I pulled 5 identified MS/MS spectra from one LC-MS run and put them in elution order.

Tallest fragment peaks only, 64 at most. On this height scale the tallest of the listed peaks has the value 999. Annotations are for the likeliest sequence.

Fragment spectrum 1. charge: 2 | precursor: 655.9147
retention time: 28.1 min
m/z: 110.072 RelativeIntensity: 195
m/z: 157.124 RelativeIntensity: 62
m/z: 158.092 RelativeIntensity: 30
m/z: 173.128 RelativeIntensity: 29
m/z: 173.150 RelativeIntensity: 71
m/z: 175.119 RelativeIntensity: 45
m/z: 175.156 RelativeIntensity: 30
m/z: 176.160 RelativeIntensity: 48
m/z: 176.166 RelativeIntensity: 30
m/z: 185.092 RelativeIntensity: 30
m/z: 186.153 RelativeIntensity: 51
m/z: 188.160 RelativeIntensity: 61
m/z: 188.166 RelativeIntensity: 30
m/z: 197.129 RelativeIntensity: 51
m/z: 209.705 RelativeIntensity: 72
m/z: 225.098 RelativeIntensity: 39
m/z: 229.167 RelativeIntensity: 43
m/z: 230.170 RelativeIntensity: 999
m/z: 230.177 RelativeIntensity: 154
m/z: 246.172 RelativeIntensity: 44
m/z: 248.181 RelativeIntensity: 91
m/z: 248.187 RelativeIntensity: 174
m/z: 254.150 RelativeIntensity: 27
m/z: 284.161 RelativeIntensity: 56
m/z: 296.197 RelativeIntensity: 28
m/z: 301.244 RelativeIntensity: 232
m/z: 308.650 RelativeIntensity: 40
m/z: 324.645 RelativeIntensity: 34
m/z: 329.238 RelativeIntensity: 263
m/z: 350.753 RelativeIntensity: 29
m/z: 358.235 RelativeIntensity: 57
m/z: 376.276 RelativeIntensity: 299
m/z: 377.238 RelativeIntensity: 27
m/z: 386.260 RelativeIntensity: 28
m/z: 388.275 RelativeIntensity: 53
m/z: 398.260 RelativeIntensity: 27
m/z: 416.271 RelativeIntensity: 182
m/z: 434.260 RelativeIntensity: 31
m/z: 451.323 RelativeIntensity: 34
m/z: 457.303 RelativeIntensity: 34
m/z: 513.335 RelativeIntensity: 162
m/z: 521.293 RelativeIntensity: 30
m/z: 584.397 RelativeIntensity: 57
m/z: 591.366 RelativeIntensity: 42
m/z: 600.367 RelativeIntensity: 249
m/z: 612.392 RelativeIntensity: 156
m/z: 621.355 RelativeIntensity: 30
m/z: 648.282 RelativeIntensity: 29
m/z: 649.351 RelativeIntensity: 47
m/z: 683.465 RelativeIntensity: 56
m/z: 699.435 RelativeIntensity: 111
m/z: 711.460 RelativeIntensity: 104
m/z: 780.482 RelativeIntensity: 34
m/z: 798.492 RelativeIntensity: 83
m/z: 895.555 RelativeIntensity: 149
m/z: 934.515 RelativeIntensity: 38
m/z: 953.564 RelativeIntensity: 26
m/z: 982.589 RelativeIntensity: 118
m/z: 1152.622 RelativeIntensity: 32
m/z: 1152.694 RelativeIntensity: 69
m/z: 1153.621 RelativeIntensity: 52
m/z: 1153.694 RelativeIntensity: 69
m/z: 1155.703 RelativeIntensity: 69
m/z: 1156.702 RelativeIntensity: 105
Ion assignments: 110.072 is imm H, 185.092 is internal-SP, 197.129 is internal-PV, 225.098 is internal-SH, 230.170 is cleaved tag, 284.161 is internal-SPV, 296.197 is internal-PVV, 301.244 is a1, 329.238 is b1, 376.276 is y1, 388.275 is a2, 398.260 is b2-H2O, 416.271 is b2, 513.335 is y2, 584.397 is a4, 600.367 is y3, 612.392 is b4, 683.465 is a5, 699.435 is y4, 711.460 is b5, 780.482 is b6-H2O, 798.492 is b6, 895.555 is y6, 982.589 is y7
Best match: [TMT6plex]-VSPVVSHK[TMT6plex]
Probability correct: 0.99
Other candidates: none
Mods: a TMT 6/10/11-plex tag on the N-terminus and a TMT 6/10/11-plex tag on K8 | Elemental formula: C54[13C]8H105N13[15N]2O15

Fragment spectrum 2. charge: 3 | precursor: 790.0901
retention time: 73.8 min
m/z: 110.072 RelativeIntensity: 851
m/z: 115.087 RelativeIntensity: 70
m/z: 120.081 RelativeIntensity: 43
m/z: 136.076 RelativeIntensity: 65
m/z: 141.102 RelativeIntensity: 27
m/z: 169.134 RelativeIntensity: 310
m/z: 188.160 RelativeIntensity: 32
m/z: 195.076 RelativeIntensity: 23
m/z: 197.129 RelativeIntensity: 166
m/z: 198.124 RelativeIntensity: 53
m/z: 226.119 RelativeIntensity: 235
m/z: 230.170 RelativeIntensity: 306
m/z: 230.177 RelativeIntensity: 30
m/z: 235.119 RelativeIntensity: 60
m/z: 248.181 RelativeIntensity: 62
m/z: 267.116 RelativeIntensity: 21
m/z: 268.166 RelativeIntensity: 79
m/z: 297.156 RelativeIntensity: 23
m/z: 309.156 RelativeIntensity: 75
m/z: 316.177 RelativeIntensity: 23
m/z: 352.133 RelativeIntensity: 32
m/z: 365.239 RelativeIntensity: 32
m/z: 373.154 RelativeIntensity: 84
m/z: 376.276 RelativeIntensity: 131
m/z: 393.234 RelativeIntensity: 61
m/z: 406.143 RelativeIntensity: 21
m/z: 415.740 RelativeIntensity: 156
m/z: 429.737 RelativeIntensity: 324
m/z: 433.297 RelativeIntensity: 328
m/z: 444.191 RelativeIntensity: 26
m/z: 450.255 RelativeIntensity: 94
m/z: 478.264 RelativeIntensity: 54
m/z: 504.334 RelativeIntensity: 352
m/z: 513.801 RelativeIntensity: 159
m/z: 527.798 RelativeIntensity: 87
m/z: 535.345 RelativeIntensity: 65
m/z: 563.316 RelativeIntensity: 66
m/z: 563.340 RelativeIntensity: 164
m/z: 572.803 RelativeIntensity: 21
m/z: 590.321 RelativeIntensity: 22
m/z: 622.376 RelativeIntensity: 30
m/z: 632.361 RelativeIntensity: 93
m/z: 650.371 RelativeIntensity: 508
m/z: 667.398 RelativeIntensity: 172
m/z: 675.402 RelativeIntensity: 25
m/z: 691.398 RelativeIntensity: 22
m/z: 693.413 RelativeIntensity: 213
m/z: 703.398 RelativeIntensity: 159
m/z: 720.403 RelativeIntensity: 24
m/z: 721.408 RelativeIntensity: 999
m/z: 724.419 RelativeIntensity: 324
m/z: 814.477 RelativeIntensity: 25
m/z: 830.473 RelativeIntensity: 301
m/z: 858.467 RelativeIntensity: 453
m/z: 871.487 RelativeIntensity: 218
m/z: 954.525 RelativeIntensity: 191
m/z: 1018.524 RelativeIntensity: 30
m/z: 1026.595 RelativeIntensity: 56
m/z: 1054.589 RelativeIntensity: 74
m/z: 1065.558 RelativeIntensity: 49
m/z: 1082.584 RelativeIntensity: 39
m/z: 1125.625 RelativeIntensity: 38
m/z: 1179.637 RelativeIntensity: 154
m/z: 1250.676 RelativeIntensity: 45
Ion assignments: 110.072 is imm H, 120.081 is imm F, 136.076 is imm Y, 169.134 is internal-PV-CO, 197.129 is internal-PV, 198.124 is internal-PQ-CO, 226.119 is internal-PQ, 230.170 is cleaved tag, 235.119 is internal-HP, 268.166 is internal-PVA, 297.156 is internal-APQ, 352.133 is internal-M[Oxidation]FG, 365.239 is a1, 373.154 is internal-PQM[Oxidation], 376.276 is y1, 393.234 is b1, 429.737 is b6++, 433.297 is y2, 444.191 is internal-APQM[Oxidation], 450.255 is b2, 478.264 is b7++, 504.334 is y3, 527.798 is b8++, 535.345 is a3, 563.316 is b9++, 563.340 is b3, 622.376 is a4, 632.361 is b4-H2O, 650.371 is b4, 667.398 is y4, 693.413 is a5, 703.398 is b5-H2O, 721.408 is b5, 724.419 is y5, 830.473 is a6, 858.467 is b6, 871.487 is y6, 954.525 is y7-CH4SO, 1018.524 is y7, 1026.595 is a8, 1054.589 is b8, 1082.584 is y8-CH4SO, 1125.625 is b9, 1179.637 is y9-CH4SO, 1250.676 is y10-CH4SO
Best match: [TMT6plex]-YGLSAHPVAPQM[Oxidation]FGYAGK[TMT6plex]
Probability correct: 0.99
Other candidates: none
Mods: a TMT 6/10/11-plex tag on the N-terminus, oxidation on M12 and a TMT 6/10/11-plex tag on K18 | Elemental formula: C104[13C]8H168N24[15N]2O28S

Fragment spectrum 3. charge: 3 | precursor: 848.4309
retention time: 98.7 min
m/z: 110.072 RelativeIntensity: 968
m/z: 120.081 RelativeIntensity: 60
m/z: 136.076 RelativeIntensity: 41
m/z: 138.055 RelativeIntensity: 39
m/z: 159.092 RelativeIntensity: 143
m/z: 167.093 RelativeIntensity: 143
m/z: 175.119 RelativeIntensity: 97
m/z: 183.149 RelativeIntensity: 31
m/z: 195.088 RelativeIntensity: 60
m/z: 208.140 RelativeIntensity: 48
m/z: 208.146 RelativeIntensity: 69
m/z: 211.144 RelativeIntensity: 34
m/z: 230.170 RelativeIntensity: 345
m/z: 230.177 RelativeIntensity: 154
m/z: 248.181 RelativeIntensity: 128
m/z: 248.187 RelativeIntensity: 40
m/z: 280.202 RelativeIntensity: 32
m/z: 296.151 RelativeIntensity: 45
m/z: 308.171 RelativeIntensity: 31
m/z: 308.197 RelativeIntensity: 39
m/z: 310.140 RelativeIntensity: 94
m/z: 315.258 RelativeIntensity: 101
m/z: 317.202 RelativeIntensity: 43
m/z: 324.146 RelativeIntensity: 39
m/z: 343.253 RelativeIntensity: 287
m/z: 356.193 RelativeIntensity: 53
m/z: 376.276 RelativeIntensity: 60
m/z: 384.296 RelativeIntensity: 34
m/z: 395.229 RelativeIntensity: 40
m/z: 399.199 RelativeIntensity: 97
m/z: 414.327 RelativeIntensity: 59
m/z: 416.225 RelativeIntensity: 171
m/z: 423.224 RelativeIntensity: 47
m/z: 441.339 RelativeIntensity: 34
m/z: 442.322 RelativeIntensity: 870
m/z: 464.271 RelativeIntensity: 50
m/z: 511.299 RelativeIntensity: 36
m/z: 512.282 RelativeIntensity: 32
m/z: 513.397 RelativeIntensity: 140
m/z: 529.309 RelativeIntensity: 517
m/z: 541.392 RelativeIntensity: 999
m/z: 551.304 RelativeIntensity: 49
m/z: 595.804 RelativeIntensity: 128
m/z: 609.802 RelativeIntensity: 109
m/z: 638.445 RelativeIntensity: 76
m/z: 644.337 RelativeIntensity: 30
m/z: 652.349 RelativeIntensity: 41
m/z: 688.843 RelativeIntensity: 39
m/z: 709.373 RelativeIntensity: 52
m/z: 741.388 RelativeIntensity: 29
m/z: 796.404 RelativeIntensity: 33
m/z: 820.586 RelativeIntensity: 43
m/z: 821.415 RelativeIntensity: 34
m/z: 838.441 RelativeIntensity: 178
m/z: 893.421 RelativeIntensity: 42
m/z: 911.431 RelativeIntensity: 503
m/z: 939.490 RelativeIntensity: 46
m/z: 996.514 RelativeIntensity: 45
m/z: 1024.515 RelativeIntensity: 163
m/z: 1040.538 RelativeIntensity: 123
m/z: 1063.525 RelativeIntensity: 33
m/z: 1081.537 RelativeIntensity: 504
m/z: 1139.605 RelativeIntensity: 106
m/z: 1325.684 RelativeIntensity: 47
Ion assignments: 110.072 is imm H, 120.081 is imm F, 159.092 is imm W, 167.093 is internal-GH-CO, 175.119 is y1, 183.149 is internal-IP-CO, 195.088 is internal-GH, 211.144 is internal-IP, 230.170 is cleaved tag, 296.151 is internal-HW-CO, 308.171 is internal-LGH, 310.140 is internal-PPD, 317.202 is b1, 324.146 is internal-HW, 399.199 is y4-NH3, 416.225 is y4, 423.224 is internal-PPDI, 464.271 is b2, 511.299 is y5-H2O, 512.282 is y5-NH3, 529.309 is y5, 551.304 is b3, 609.802 is b10++, 644.337 is y6, 652.349 is b4, 709.373 is b5, 741.388 is y7, 796.404 is b6, 821.415 is y8-NH3, 838.441 is y8, 893.421 is b7-H2O, 911.431 is b7, 939.490 is y9, 996.514 is a8, 1024.515 is b8, 1040.538 is y10, 1063.525 is b9-H2O, 1081.537 is b9, 1139.605 is y11, 1325.684 is y12
Best match: [TMT6plex]-SFSTGSDLGHWVTTPPDIPGSR
Probability correct: 0.99
Other candidates: none
Mods: a TMT 6/10/11-plex tag on the N-terminus | Elemental formula: C110[13C]4H172N29[15N]O36

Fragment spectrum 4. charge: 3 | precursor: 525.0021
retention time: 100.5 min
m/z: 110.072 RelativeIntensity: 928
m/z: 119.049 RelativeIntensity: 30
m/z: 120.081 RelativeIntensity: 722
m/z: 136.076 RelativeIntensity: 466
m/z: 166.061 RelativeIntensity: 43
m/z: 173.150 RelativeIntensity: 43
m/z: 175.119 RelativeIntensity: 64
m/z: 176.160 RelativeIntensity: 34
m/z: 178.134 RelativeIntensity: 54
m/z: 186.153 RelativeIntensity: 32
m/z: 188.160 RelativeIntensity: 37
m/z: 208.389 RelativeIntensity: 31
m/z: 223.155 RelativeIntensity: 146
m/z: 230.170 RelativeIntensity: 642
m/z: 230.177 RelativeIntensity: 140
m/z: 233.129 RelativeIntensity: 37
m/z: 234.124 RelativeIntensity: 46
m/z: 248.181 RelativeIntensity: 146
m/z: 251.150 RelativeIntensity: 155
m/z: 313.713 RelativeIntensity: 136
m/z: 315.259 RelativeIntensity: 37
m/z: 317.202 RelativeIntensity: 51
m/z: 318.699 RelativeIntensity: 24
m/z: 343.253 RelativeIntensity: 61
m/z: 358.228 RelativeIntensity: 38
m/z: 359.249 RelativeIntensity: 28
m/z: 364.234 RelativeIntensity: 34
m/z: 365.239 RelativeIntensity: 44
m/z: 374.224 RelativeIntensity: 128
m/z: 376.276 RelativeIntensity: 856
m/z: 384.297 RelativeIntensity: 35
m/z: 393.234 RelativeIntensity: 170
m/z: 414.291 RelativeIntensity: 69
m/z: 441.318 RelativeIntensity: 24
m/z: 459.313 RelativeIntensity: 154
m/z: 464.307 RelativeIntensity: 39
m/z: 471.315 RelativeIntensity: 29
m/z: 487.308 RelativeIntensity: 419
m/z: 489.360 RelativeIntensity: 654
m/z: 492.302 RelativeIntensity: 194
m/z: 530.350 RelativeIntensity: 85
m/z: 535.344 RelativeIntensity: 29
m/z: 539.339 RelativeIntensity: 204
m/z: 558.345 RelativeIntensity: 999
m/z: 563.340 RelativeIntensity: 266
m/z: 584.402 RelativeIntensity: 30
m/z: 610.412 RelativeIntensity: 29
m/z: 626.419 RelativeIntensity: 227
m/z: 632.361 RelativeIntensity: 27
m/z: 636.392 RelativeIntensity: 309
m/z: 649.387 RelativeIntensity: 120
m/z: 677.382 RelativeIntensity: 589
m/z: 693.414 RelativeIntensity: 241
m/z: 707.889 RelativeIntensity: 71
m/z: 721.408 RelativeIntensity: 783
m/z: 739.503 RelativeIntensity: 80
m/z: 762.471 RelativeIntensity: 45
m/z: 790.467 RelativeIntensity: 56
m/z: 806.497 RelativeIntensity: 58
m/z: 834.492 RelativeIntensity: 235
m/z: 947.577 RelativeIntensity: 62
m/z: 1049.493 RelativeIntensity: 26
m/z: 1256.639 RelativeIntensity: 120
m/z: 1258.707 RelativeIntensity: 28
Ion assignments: 110.072 is imm H, 136.076 is imm Y, 223.155 is internal-LH-CO, 230.170 is cleaved tag, 251.150 is internal-LH, 313.713 is y3++, 317.202 is b1, 359.249 is y1-NH3, 364.234 is internal-ILH, 374.224 is b2, 376.276 is y1, 459.313 is a3, 487.308 is b3, 489.360 is y2, 530.350 is a4, 558.345 is b4, 626.419 is y3, 693.414 is a5, 721.408 is b5, 739.503 is y4, 806.497 is a6, 834.492 is b6, 947.577 is b7
Best match: [TMT6plex]-SGIAYILHLK[TMT6plex]
Probability correct: 0.99
Other candidates: none
Mods: a TMT 6/10/11-plex tag on the N-terminus and a TMT 6/10/11-plex tag on K10 | Elemental formula: C69[13C]8H127N15[15N]2O17

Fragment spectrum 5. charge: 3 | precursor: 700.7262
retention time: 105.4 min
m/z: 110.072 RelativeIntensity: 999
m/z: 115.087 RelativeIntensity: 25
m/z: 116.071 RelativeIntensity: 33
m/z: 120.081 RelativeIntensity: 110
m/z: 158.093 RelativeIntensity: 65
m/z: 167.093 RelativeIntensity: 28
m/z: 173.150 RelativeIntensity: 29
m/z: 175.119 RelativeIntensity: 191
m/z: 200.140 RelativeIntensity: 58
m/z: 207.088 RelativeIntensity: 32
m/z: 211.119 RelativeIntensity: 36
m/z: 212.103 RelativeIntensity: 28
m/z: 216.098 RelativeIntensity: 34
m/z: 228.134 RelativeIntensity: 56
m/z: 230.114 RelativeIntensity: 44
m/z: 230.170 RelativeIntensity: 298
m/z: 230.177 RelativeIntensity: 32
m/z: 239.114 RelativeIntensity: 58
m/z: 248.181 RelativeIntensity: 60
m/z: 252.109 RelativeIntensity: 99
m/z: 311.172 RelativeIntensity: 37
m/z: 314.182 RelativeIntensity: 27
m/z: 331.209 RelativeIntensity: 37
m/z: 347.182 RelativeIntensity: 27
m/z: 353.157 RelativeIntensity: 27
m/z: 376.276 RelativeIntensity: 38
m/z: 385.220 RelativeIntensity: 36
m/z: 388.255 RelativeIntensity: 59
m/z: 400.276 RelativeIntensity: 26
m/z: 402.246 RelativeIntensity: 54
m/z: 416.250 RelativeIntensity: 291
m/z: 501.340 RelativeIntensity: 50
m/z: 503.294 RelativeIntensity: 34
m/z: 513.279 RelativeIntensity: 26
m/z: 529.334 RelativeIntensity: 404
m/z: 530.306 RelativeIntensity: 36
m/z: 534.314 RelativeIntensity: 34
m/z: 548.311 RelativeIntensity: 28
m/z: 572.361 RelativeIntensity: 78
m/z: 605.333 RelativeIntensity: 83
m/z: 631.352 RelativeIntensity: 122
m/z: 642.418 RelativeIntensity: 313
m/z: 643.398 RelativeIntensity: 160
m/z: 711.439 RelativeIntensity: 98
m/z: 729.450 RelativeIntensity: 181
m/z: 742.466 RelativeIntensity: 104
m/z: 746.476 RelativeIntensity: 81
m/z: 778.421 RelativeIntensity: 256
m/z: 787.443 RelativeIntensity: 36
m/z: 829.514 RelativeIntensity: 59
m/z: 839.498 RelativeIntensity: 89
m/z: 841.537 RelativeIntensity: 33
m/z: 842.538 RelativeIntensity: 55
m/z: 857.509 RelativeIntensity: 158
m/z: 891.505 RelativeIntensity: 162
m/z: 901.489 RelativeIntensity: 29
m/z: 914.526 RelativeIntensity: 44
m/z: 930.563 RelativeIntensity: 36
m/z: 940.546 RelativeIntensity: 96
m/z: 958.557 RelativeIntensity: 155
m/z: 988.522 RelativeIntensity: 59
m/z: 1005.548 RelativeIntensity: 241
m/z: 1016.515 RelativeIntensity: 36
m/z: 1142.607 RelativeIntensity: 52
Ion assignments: 110.072 is imm H, 120.081 is imm F, 158.093 is y1-NH3, 175.119 is y1, 200.140 is internal-NI-CO, 211.119 is internal-TH-CO, 212.103 is internal-QT-H2O, 216.098 is internal-SQ, 228.134 is internal-NI, 230.114 is internal-QT, 230.170 is cleaved tag, 239.114 is internal-TH, 252.109 is internal-HN, 314.182 is y3-NH3, 331.209 is y3, 353.157 is internal-THN, 385.220 is y4-NH3, 388.255 is a1, 402.246 is y4, 416.250 is b1, 501.340 is a2, 513.279 is y5-NH3, 529.334 is b2, 530.306 is y5, 548.311 is b7++, 605.333 is b8++, 631.352 is y6, 642.418 is b3, 711.439 is b4-H2O, 729.450 is b4, 778.421 is y7, 829.514 is a5, 839.498 is b5-H2O, 857.509 is b5, 891.505 is y8, 930.563 is a6, 940.546 is b6-H2O, 958.557 is b6, 988.522 is y9-NH3, 1005.548 is y9, 1142.607 is y10
Best match: [TMT6plex]-WILSQTHNIFTQAGVR
Probability correct: 0.99
Other candidates: none
Mods: a TMT 6/10/11-plex tag on the N-terminus | Elemental formula: C93[13C]4H151N26[15N]O25
Likely interfering peptide: [TMT6plex]-GITAAVVINGSVANVGGTLR (3+), giving 400.276 is b2, 503.294 is y5, 572.361 is b4, 643.398 is b5, 742.466 is b6, 787.443 is y8, 841.537 is b7

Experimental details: The sample material stems from Homo sapiens. The sample: run type: fraction series; material: cells; fraction: 8. enzyme=trypsin. Tandem mass spectra were obtained on Q Exactive HF by means of HCD fragmentation.